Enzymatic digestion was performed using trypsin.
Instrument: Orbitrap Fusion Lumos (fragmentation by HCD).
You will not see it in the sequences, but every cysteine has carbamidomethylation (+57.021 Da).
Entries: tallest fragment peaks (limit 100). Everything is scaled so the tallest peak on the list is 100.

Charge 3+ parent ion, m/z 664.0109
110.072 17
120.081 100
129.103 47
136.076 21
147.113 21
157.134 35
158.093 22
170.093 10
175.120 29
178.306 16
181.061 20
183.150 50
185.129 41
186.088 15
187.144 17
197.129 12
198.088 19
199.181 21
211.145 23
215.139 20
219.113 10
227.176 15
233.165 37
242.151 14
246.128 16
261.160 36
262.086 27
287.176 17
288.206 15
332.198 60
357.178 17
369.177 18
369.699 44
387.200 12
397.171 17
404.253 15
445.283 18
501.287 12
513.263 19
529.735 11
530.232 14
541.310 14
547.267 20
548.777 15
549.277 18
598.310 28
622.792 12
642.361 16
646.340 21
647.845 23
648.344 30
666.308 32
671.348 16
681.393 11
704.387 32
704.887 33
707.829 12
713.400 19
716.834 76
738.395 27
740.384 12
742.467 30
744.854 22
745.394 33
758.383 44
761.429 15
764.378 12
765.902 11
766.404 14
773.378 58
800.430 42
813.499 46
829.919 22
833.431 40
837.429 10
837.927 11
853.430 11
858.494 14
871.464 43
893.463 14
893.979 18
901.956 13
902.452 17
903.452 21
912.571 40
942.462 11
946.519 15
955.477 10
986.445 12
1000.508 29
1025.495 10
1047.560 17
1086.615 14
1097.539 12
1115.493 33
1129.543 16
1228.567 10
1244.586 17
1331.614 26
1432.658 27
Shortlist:
- LAFLITSDEEASATHGTVK (0.99)
PTMs: none
Molecular formula: C87H140N22O31
Calculated mass: 1989.0055 Da
Explained intensity: 37%
Bonds covered: 15 of 18
Order taken from the database: L1-A2, G16-V18
What each peak is: 110.072 (imm. H), 120.081 (imm. F), 129.103 (y1-18), 147.113 (y1), 157.134 (a2), 185.129 (b2), 332.198 (b3), 404.253 (y4), 445.283 (b4), 541.310 (y5), 622.792 (y12^2+), 642.361 (y6), 666.308 (y13^2+), 707.829 (y14-18^2+), 713.400 (y7), 716.834 (y14^2+), 764.378 (y15-18^2+), 773.378 (y15^2+), 800.430 (y8), 829.919 (y16^2+), 871.464 (y9), 903.452 (y17^2+), 1000.508 (y10), 1129.543 (y11), 1244.586 (y12), 1331.614 (y13), 1432.658 (y14)
Probable second peptide in the scan: LQDLLVVPM(+15.99)QR, 2+, precursor 664.37. Ions: 175.120 (y1), 242.151 (b2), 357.178 (b3), 547.267 (y4), 646.340 (y5), 858.494 (y7)